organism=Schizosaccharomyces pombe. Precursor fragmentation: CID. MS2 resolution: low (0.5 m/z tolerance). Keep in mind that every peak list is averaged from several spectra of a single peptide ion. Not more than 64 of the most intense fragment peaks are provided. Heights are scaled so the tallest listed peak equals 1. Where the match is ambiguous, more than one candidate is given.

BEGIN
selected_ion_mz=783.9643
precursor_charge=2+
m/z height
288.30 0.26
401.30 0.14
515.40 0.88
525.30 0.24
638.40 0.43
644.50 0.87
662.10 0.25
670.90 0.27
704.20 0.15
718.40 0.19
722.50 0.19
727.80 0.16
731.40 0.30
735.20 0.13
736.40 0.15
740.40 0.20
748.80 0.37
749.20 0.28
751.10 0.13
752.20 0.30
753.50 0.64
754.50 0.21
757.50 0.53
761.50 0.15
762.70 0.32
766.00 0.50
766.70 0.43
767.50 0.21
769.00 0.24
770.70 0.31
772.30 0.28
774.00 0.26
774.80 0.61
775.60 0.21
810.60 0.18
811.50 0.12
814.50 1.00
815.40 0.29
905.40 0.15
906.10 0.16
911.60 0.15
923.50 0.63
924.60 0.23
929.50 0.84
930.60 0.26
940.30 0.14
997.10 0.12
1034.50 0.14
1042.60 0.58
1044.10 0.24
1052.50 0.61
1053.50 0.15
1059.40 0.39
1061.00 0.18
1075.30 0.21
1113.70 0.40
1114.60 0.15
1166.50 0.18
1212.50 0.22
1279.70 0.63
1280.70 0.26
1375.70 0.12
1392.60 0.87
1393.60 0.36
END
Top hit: IIQVALDGIENILR, very high
Molecular formula: C70H123N19O21; Calculated monoisotopic mass: 1565.9141 Da; Intensity explained: 57%; Bond coverage: 10 of 13; Protein: Importin subunit alpha-1 (cut15, O14063); Position in protein: 435-448; Organism: Schizosaccharomyces pombe; Order not fixed by the main ion series: Q3-V4, L13-R14
Peak labels: 288.30: y2, 401.30: y3, 515.40: y4, 525.30: b5, 638.40: b6, 644.50: y5, 670.90: y12++, 736.40: b7-NH3, 740.40: y6-NH3, 753.50: b7, 754.50: b7 iso1, 757.50: y6, 774.80: precursor-H2O++, 810.60: b8, 814.50: y7, 815.40: y7 iso1, 923.50: b9, 924.60: b9 iso1, 929.50: y8, 930.60: y8 iso1, 1034.50: b10-H2O, 1042.60: y9, 1052.50: b10, 1053.50: b10 iso1, 1113.70: y10, 1114.60: y10 iso1, 1279.70: b12, 1280.70: b12 iso1, 1375.70: b13-NH3